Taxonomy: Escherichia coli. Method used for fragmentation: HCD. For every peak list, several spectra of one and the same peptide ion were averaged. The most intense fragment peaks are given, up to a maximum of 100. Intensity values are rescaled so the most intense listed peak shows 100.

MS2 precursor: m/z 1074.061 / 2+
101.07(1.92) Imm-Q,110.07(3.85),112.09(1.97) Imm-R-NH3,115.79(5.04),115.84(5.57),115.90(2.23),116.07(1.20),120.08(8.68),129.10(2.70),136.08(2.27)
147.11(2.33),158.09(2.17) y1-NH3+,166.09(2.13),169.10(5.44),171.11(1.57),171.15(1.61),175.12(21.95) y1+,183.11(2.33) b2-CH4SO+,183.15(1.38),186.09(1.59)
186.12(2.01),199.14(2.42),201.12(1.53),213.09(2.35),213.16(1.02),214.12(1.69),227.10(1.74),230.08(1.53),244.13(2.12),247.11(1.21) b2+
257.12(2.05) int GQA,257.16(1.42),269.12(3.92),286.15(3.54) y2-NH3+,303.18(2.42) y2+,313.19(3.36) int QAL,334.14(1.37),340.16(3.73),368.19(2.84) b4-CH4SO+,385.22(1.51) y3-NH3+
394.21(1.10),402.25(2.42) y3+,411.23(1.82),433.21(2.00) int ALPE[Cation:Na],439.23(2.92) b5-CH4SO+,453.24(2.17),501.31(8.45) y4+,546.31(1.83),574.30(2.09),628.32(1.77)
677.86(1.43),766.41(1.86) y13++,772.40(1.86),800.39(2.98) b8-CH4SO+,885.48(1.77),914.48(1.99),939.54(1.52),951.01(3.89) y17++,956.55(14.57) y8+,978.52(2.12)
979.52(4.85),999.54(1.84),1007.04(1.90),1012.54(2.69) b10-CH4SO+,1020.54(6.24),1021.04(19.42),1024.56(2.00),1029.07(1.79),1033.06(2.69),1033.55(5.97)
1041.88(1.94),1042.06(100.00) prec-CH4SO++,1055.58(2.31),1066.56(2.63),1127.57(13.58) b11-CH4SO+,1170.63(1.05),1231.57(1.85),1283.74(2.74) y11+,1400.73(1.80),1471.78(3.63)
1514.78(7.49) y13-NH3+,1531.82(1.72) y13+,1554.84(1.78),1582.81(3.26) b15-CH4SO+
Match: VM[Oxidation]GQALPELVDQVVEVVQR + a sodium ion in place of a proton (+21.982 Da) (site open)
P(correct): 0.99
Could also be: none
From protein: UPF0250 protein YbeD (ybeD, P0A8J4) | Residues: 19-37